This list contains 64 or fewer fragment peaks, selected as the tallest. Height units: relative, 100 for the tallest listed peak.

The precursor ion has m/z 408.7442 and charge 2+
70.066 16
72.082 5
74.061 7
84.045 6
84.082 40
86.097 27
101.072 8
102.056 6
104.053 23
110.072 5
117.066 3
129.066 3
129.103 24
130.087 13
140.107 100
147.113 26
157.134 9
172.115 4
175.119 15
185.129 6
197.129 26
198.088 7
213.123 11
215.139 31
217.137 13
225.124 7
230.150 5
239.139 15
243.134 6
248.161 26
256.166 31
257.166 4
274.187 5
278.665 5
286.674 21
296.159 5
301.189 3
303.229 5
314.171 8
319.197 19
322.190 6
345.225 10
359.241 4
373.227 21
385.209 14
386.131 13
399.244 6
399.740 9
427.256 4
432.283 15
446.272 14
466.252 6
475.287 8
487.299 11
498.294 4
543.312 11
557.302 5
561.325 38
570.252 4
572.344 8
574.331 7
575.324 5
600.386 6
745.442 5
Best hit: AK[+56.0262]ELATK, probability 90%
Modified residues: propionylation on K2; Theoretical neutral mass: 815.4753 Da; Cleavages seen: 6 of 6; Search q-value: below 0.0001; Protein match: Large ribosomal subunit protein eL8 (RPL7A, P62424); Observed mass: 815.474 Da
Identified fragments: 84.082 [immonium K-NH3], 561.325 [y5], 256.166 [b2], 86.097 [immonium L/I], 147.113 [y1], 248.161 [y2], 129.103 [y1-H2O], 373.227 [y6^2], 319.197 [y3], 432.283 [y4], 239.139 [b2-NH3], 385.209 [b3], 130.087 [y1-NH3], 543.312 [y5-H2O], 399.740 [parent-H2O^2], 314.171 [int(ELA)], 74.061 [immonium T], 84.045 [immonium E-H2O], 102.056 [immonium E], 745.442 [y6], 230.150 [y2-H2O], 296.159 [int(ELA-H2O)], 427.256 [int(K[+56.0262]EL)], 498.294 [b4], 301.189 [y3-H2O]

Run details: Organism of origin: Homo sapiens. The sample: strain: U2OS; material: cells (histone gel bands from total extract). Enzyme used for proteolysis: trypsin. Mass spectrometer: Q Exactive HF. Fragmentation method: HCD.